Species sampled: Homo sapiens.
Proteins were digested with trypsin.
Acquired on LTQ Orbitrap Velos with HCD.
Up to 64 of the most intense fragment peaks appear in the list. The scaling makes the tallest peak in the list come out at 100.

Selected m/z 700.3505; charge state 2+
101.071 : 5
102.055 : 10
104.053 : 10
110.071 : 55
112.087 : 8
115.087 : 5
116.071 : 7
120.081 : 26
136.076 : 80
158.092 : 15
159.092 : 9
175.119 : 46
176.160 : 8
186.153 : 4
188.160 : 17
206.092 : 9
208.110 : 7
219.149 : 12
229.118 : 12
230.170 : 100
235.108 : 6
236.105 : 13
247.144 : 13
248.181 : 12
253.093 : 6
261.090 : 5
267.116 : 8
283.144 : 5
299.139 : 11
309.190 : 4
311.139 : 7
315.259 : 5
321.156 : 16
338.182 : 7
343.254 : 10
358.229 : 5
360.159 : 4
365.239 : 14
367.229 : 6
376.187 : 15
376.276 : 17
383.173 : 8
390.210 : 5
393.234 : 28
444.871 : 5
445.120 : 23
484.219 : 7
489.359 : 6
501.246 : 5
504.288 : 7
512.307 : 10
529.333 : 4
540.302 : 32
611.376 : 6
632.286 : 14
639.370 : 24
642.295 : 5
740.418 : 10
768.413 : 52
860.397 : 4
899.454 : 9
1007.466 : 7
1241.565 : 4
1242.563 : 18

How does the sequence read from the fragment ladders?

A precursor at m/z 700.3505 with charge 2+ means a neutral mass of 1398.686 Da.

The y ions, taken from the C-terminus, build up from water plus a proton (19.018):
y1 175.119: +156.101 = R
y2 338.182: +163.063 = Y
y3 501.246: +163.064 = Y
y4 632.286: +131.040 = M
y6 860.397: +228.111 = maybe D + L/I, or E + V, or M + P; order not shown
y7 1007.466: +147.069 = F
Delta mass, final y ion to intact peptide (MH+): 392.23 = Y with the terminal +229.16

b series, reading in from the N-terminus, initial value a proton (1.007):
b1 393.234: +392.227 = Y with the terminal +229.16
b2 540.302: +147.068 = F
b3 639.370: +99.068 = V
b4 768.413: +129.043 = E
b5 899.454: +131.041 = M
Gap between the last b ion and the whole peptide (MH+, less water): 482.23 = an unread stretch

Matched peptide: (+229.16)-YFVEMYYR. Calculated mass: 1398.684 Da.

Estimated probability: 0.99
Ion assignments: 230.170 -> tag ion, 136.076 -> Y immonium, 768.413 -> b4, 175.119 -> y1, 540.302 -> b2, 393.234 -> b1, 120.081 -> F immonium, 639.370 -> b3, 321.156 -> y2-NH3, 376.187 -> int FVE, 158.092 -> y1-NH3, 632.286 -> y4, 365.239 -> a1, 247.144 -> int FV, 219.149 -> int FV-CO, 229.118 -> int VE, 740.418 -> a4, 102.055 -> E immonium, 104.053 -> M immonium, 512.307 -> a2, 899.454 -> b5, 112.087 -> R-NH3 immonium, 484.219 -> y3-NH3, 338.182 -> y2, 1007.466 -> y7, 611.376 -> a3, 261.090 -> int EM, 501.246 -> y3, 360.159 -> int VEM, 860.397 -> y6